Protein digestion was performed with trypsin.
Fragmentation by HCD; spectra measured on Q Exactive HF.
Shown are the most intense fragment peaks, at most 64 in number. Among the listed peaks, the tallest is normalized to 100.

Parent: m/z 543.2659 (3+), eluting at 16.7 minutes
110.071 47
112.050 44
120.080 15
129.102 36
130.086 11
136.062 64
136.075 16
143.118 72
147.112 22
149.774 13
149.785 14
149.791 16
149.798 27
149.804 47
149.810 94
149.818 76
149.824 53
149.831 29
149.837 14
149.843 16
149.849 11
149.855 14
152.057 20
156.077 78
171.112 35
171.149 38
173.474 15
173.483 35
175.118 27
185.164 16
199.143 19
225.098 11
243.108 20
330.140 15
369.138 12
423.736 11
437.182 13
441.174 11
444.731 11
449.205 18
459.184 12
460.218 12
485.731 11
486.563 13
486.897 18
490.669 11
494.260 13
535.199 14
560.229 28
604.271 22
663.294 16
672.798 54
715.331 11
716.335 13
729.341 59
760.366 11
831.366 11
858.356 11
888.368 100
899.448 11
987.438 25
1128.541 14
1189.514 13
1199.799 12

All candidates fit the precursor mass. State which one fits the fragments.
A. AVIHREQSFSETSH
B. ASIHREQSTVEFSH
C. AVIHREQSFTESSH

Select C (AVIHREQSFTESSH). In terms of matched b and y ions, the counts are 7 for A, 2 for B and 9 for C.

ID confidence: almost certain
Marked peaks:
H immonium: 110.071
F immonium: 120.080
a2: 143.118
y1: 156.077
b2: 171.112
y2-H2O: 225.098
y2: 243.108
y3: 330.140
y4-H2O: 441.174
y4: 459.184
y12+++: 486.563
y12+++ 13C: 486.897
y5: 560.229
y10++: 604.271
y11++: 672.798
y12++: 729.341
y10-H2O: 1189.514